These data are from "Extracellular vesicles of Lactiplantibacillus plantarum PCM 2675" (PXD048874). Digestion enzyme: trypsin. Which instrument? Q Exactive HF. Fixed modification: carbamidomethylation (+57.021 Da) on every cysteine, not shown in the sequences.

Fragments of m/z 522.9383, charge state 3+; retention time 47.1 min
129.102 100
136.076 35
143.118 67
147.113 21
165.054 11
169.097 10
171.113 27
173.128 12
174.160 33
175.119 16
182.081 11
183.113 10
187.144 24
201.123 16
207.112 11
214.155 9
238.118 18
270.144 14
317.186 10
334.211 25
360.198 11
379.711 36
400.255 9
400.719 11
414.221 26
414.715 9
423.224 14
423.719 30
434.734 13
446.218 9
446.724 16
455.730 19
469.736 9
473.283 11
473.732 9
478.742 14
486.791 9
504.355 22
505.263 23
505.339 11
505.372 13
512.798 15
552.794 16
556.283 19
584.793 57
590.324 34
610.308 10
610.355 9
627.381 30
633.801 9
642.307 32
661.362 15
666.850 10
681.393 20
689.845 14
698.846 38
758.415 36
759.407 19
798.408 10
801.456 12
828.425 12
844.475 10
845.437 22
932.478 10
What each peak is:
| m/z | ion |
|---|---|
| 147.113 | y1 +K |
| 610.355 | y5 |
| 681.393 | y6 +A |
| 828.425 | y7 +M(ox) |
| 414.715 | y7++ |
| 556.283 | y9++ +PW |
| 584.793 | y10++ +G |
| 642.307 | y11++ +D |
| 698.846 | y12++ +I |
| 171.113 | b2 +AV |
| 129.102 | y1-H2O |
| 552.794 | y10-CH4SO++ |
| 610.308 | y11-CH4SO++ |
| 666.850 | y12-CH4SO++ |
| 689.845 | y12-H2O++ |
| 143.118 | a2 |
| 136.076 | immonium Y |
Ranked matches:
1. AVIDGPWM(ox)AATYKK (99%)
Precursor mass error: +1.2 ppm; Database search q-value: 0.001; Neutral mass: 1565.793 Da; Cleavage: one end was not made by the enzyme; Residues the ladder does not order: A1-V2, P6-W7, A10-K13